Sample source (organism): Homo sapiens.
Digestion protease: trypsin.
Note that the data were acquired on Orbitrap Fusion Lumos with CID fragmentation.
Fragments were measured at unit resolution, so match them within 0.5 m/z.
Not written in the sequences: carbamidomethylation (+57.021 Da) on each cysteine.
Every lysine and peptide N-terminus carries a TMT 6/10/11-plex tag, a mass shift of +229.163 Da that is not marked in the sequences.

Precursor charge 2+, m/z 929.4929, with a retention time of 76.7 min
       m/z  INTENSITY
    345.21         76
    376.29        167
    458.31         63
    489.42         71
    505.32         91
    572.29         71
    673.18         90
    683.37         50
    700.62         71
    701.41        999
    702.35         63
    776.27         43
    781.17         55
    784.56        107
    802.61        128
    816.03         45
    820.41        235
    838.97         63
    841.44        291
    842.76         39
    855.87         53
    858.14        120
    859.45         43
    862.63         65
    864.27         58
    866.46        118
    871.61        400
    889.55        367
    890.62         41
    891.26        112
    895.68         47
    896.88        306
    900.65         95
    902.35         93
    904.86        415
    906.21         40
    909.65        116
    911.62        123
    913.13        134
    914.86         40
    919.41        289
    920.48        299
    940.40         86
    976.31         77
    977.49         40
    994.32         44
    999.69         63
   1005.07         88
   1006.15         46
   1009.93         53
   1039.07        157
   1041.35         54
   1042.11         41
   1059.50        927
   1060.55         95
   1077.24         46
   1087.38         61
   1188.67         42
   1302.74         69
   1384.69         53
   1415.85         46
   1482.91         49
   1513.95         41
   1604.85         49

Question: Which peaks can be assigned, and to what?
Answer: 376.29 -> y1 +K, 505.32 -> y2 +E, 701.41 -> y4 +PV, 345.21 -> b1 +D, 458.31 -> b2 +I, 572.29 -> b3 +N, 673.18 -> b4 +T, 820.41 -> b5 +F, 919.41 -> b6 +V, 683.37 -> y4-H2O, 784.56 -> y5-H3PO4, 841.44 -> y6-H3PO4, 940.40 -> y7-H3PO4, 1188.67 -> y9-H3PO4, 1302.74 -> y10-H3PO4, 1415.85 -> y11-H3PO4, 1059.50 -> b8-H3PO4, 1384.69 -> b11-H3PO4, 920.48 -> p-H2O++, 702.35 -> y4 isotope, 1060.55 -> b8-H3PO4 isotope

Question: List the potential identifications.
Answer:
* DINTFVGT[+79.9663]PVEK, probability 99%

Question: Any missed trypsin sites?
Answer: None present.

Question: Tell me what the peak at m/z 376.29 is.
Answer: m/z 376.29 is identified as y1, representing the last residue (K), charge 1+.

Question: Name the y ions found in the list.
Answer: y1, y2 and y4.